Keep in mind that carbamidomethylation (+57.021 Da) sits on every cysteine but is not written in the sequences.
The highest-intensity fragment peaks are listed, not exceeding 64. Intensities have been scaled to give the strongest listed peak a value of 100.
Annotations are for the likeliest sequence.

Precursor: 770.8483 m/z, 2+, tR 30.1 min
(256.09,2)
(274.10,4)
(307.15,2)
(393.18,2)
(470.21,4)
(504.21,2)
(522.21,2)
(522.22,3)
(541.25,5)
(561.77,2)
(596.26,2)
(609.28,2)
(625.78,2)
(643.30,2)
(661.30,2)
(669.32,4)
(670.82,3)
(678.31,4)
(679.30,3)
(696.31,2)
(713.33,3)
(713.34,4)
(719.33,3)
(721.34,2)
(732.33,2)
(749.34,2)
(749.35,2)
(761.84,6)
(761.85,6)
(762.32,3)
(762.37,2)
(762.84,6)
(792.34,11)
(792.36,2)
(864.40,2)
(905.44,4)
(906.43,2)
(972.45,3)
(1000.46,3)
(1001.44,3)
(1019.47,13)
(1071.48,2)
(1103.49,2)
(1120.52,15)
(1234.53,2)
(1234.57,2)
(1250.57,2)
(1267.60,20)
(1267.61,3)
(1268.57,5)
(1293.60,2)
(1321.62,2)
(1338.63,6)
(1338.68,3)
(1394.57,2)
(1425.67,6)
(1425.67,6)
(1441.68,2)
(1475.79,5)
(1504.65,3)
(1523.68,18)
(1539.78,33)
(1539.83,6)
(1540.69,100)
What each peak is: y2 = 307.15, y3 = 470.21, y4 = 541.25, y5 = 678.31, y6 = 792.34, y7 = 905.44, y8 = 1019.47, y9 = 1120.52, y10 = 1267.60, y11 = 1338.63, y12 = 1425.67, y12²⁺ = 713.33, b3 = 274.10, b5 = 522.21, b7 = 749.34, b9 = 1000.46, b10 = 1071.48, b11 = 1234.53, b12 = 1394.57, y9-NH3 = 1103.49, y10-NH3 = 1250.57, y10-NH3²⁺ = 625.78, y11-NH3 = 1321.62, y11-NH3²⁺ = 661.30, b3-H2O = 256.09, b5-H2O = 504.21, b7-NH3 = 732.33, a9 = 972.45, parent-H2O²⁺ = 761.84, parent-NH3²⁺ = 762.32, parent = 1540.69
Candidates:
1) DSAFTNLNHAYCK (prob. 99%)
Formula: C66H97N19O22S
Monoisotopic mass: 1539.6776 Da
Mass error: +2.9 ppm
Matched intensity: 62%
Protein match: Fe-S cluster assembly protein SufD (sufD, A0A3M7LH30)
Organism: Chryseobacterium nematophagum
Order not shown by the fragments: none

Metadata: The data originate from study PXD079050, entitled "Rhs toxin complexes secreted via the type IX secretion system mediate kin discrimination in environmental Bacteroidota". Organism: Chryseobacterium nematophagum. The sample: material: culture supernatant (secreted proteins); genotype: wild type; time: overnight culture; extract: TCA precipitation. The proteins underwent trypsin digestion. Instrument for these spectra: timsTOF HT.